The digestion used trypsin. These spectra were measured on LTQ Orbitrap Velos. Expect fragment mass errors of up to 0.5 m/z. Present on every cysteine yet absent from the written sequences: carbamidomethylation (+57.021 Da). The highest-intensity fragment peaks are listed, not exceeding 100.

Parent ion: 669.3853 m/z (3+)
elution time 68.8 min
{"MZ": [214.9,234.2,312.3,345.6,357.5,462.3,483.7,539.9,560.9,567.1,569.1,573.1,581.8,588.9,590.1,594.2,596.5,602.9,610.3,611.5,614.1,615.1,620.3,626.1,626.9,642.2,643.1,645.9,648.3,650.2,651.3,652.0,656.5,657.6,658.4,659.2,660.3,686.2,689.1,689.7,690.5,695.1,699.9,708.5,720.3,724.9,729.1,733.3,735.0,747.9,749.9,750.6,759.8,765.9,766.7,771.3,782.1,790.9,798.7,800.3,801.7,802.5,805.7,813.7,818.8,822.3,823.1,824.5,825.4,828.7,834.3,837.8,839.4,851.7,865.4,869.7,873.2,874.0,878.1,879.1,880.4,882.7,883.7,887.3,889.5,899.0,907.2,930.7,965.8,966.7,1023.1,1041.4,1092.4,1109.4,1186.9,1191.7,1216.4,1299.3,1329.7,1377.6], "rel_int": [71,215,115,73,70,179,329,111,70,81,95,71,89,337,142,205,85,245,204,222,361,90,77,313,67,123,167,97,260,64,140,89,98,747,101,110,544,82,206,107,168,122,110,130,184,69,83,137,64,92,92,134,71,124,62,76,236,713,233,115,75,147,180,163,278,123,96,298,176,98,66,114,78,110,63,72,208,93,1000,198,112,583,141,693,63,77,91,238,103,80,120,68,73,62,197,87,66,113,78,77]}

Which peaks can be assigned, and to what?
234.2  y2+
462.3  y4+
483.7  y8++
539.9  y9++
588.9  y15+++
596.5  y10++
602.9  b10++
659.2  b11++
689.7  y11++
699.9  b12-H2O++
782.1  y13++
802.5  y7+
813.7  b14-H2O++
878.1  b15-H2O++
882.7  y15++
887.3  b15++
1041.4  b9+
1191.7  y10+

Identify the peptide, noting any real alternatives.
EISNGKWLLYLVKVESK
Estimated confidence: 99%
Other contenders: none close

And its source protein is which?
Integrin alpha-6 (ITGA6, P23229), residues 897 to 913.

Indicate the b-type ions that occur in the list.
b9, b10, b11 and b15.